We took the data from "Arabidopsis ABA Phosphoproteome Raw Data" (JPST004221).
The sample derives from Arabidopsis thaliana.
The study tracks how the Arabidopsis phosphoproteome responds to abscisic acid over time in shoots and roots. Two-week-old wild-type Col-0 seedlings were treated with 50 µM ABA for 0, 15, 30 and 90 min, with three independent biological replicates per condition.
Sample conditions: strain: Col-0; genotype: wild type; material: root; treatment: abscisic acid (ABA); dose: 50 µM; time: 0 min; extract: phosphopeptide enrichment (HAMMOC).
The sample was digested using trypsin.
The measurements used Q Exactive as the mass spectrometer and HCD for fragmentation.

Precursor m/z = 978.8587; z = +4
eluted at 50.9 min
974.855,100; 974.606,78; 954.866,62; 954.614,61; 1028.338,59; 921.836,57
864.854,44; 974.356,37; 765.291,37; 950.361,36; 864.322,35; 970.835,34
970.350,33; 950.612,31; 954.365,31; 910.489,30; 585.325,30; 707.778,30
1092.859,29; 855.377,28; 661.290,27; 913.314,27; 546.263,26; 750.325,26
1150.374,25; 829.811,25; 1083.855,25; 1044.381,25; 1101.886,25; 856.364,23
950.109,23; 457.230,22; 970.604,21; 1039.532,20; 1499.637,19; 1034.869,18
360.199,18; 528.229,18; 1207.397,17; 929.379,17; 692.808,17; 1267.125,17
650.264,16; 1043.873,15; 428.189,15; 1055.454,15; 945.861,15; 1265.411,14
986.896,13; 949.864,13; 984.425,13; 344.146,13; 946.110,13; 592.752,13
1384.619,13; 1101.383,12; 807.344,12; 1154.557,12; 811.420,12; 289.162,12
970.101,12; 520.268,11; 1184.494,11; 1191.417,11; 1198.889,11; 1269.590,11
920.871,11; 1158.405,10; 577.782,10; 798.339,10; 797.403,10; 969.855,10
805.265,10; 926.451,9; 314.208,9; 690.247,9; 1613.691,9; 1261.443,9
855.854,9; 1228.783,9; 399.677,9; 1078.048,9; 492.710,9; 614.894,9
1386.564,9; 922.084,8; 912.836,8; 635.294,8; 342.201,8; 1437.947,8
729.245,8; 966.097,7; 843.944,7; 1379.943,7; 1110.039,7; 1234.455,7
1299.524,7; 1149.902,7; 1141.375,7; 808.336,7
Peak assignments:
289.162,y3 +GGR
360.199,y4 +A
546.263,y6 +GE
661.290,y7 +D
399.677,y8++ +H
855.377,y9 +G
428.189,y9++
492.710,y10++ +E
1055.454,y11 +A
528.229,y11++
1184.494,y12 +E
592.752,y12++
1299.524,y13 +D
650.264,y13++
707.778,y14++ +D
765.291,y15++ +D
829.811,y16++ +E
913.314,y17++ +S[Phospho]
970.835,y18++ +D
1028.338,y19++ +D
1092.859,y20++ +E
1150.374,y21++ +D
1207.397,y22++ +N
805.265,y22+++
1379.943,y25++ +DDD
1110.039,y30+++
1228.783,y33+++ +LDK
1267.125,y34+++ +D
342.201,b3 +IDL
457.230,b4 +D
585.325,b5 +K
811.420,b7 +PE
910.489,b8 +V
1039.532,b9 +E
520.268,b9++
1154.557,b10 +D
577.782,b10++
1269.590,b11 +D
635.294,b11++
1384.619,b12 +D
692.808,b12++
1499.637,b13 +D
750.325,b13++
1613.691,b14 +N
807.344,b14++
864.854,b15++ +D
929.379,b16++ +E
986.896,b17++ +D
864.322,y17-H3PO4++
921.836,y18-H3PO4++
1043.873,y20-H3PO4++
1083.855,y20-H2O++
1101.383,y21-H3PO4++
1141.375,y21-H2O++
1158.405,y22-H3PO4++
1198.889,y22-NH3++
855.854,b15-H2O++
920.871,b16-NH3++
314.208,a3
954.365,p-H3PO4++++
974.356,p-H2O++++
974.606,p-NH3++++
344.146,int DLD
954.614,p-H3PO4++++ 13C
954.866,p-H3PO4++++ 13C2
974.855,p-NH3++++ 13C
1044.381,y20-H3PO4++ 13C
1101.886,y21-H3PO4++ 13C
Interpretation: IDLDKPEVEDDDDNDEDDS[Phospho]EDDDEAEGHDGEAGGR (99%)
Modifications: phosphorylation on S19
Chemical formula: C148H219N42O81P
Calculated mass: 3911.4046 Da
Precursor error: +0.3 ppm
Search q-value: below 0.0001
Protein: Nascent polypeptide-associated complex subunit alpha-like protein 3 (At5g13850, Q6ICZ8)
Protein positions: 18-52
Order not shown by the fragments: P6-E7, G30-E31, G33-R35